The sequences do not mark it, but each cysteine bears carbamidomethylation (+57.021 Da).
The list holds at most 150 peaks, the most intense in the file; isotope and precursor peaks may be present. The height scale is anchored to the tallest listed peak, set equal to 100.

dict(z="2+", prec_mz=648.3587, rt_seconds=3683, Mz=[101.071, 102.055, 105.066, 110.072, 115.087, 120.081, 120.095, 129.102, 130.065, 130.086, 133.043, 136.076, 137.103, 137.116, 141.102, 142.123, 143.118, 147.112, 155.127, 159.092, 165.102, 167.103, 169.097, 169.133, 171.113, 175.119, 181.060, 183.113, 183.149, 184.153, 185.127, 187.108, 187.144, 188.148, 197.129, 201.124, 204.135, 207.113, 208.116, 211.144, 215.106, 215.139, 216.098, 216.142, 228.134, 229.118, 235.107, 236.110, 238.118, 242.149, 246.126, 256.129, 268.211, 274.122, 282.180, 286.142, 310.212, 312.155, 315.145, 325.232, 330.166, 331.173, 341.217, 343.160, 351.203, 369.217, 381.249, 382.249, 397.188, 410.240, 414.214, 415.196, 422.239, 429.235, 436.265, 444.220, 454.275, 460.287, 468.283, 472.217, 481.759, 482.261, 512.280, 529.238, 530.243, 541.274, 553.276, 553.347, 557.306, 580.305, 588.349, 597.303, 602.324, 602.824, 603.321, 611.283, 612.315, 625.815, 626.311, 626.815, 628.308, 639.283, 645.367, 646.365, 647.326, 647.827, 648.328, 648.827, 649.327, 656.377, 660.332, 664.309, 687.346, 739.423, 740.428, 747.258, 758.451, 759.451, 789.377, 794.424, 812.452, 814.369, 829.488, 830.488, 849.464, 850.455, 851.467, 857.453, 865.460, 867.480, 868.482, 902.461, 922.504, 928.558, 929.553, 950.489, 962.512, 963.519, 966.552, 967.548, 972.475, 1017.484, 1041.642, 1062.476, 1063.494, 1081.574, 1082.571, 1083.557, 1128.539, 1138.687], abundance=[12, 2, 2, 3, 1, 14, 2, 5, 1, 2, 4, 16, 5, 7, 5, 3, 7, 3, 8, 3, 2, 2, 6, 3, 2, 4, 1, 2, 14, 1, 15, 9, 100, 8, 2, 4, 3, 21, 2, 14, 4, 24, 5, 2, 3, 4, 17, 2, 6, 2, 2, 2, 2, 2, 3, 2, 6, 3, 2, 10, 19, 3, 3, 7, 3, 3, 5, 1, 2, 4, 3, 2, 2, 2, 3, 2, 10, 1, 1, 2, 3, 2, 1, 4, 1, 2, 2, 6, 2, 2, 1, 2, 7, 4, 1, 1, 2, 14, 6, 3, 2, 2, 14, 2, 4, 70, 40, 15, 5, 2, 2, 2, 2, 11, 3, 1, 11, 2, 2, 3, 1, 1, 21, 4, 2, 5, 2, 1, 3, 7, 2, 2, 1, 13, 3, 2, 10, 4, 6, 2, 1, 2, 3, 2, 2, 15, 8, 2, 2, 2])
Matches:
  TLDVQWVEGLK[Label:13C(6)15N(2)], very high
Elemental formula: C53[13C]6H94N12[15N]2O18
Theoretical neutral mass: 1294.7013 Da
Mass error: +1.2 ppm
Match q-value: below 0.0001
Protein match: Lysine-specific demethylase 2B (KDM2B, Q8NHM5)
Residues: 1177-1187
Species: Homo sapiens
Stretches of unproven order: T1-L2
Marked peaks:
y1+	155.127
y2+	268.211
y3+	325.232
y4+	454.275
y5+	553.347
y6+	739.423
y7+	867.480
y8+	966.552
y9+	1081.574
b2+	215.139
b3+	330.166
b4+	429.235
y1-H2O+	137.116
y4-H2O+	436.265
y7-H2O+	849.464
y7-NH3+	850.455
b2-H2O+	197.129
b3-H2O+	312.155
a2+	187.144
int(VEG)	286.142
int(DVQ)	343.160
int(WVE-H2O)	397.188
int(VQW)	414.214
int(WVE)	415.196
int(WVEG)	472.217
int(DVQW)	529.238
immonium Q	101.071
immonium E	102.055
immonium W	159.092
a2+ 13C	188.148
b2+ 13C	216.142
b3+ 13C	331.173
int(DVQW) 13C	530.243
y6+ 13C	740.428
y7+ 13C	868.482
y8+ 13C	967.548
y9+ 13C	1082.571

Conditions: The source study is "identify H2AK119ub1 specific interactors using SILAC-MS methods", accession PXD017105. The material is from Homo sapiens. Proteolysis was carried out with trypsin. Instrument = Q Exactive; fragmentation = HCD.